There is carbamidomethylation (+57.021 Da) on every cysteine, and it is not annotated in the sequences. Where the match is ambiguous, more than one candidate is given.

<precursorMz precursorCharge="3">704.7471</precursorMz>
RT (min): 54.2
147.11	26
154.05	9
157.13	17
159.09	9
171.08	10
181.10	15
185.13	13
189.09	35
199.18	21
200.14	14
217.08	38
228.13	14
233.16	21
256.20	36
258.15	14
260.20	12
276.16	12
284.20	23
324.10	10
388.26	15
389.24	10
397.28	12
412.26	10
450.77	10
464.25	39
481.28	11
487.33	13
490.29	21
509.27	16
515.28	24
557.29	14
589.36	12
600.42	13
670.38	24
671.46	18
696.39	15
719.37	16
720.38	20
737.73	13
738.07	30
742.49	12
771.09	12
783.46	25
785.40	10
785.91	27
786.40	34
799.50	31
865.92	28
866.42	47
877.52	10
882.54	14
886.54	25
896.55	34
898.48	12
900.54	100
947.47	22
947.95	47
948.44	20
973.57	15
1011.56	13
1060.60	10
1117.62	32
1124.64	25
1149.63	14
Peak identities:
  147.11 y1
  388.26 y4
  487.33 y5
  600.42 y6
  671.46 y7
  742.49 y8
  799.50 y9
  886.54 y10
  973.57 y11
  1060.60 y12
  1117.62 y13
  670.38 b6
  783.46 b7
  896.55 b8
  199.18 a2
  284.20 internal GLL
ID: LIKEEGLLVGSSSGAALVAAVK
Probability: 0.99
Modified residues: none; Molecular formula: C94H166N24O30; Calculated mass: 2111.2202 Da; Intensity explained: 25%; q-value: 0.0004; From protein: Cystathionine beta-synthase (PSYICH_LOCUS10990, A0A9P0D205); Organism: Psylliodes chrysocephalus; Measured neutral mass: 2111.219 Da

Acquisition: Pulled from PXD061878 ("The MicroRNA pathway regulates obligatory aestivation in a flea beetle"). Species sampled: Psylliodes chrysocephalus. Peptides were generated by digestion with trypsin. The measurements used Q Exactive as the mass spectrometer and HCD for fragmentation.